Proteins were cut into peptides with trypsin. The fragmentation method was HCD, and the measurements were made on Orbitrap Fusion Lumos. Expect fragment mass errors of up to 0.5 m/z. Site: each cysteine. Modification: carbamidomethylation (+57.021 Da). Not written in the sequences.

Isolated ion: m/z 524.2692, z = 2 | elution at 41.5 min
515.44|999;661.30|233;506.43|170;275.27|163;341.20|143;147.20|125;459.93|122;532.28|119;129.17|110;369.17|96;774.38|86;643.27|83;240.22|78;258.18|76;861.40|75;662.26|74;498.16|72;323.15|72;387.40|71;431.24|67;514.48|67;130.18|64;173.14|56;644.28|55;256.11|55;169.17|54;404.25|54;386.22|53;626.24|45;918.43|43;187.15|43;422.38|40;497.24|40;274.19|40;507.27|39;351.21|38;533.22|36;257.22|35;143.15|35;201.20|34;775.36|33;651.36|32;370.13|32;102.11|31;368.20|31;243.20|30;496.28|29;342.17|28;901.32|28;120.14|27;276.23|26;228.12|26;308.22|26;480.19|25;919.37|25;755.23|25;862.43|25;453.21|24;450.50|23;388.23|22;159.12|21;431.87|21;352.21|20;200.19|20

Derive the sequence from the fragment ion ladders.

The precursor appears at m/z 524.2692 with charge 2+; its neutral mass is 1046.524 Da.

The y series is read from the C-terminus and starts from water plus a proton (19.018):
y1 147.20: +128.18 = K/Q
y2 275.27: +128.07 = K/Q
y3 404.25: +128.98 = E
y4 532.28: +128.03 = K/Q
y5 661.30: +129.02 = E
y6 774.38: +113.08 = L/I
y7 861.40: +87.02 = S
y8 918.43: +57.03 = G
What remains between the final y ion and the whole peptide (MH+)? 129.10 = E

b-ion series, N-terminus onward, starting at 1.007 (a proton):
b? 187.15: +186.14 = perhaps W, or A + D, or E + G, or S + V (order unknown)
b? 274.19: +87.04 = S
b? 901.32: +627.13 = an open gap
Difference between MH+ less water and the last b ion: 128.20 = K/Q

The sequence assigned to this spectrum is EGSLEQEKK, and its computed mass is 1046.524 Da. These steps cannot tell L from I or K from Q.

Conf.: confident
What each peak is: 102.11: a1, 129.17: y1-H2O, 147.20: y1, 159.12: a2, 187.15: b2, 256.11: b3-H2O, 274.19: b3, 275.27: y2, 369.17: b4-H2O, 370.13: b4-H2O 13C, 386.22: y3-H2O, 404.25: y3, 431.24: y7 2+, 459.93: y8 2+, 498.16: b5-H2O, 515.44: precursor-H2O 2+, 532.28: y4, 533.22: y4 13C, 626.24: b6-H2O, 643.27: y5-H2O, 661.30: y5, 662.26: y5 13C, 755.23: b7-H2O, 774.38: y6, 775.36: y6 13C, 861.40: y7, 862.43: y7 13C, 901.32: b8, 918.43: y8, 919.37: y8 13C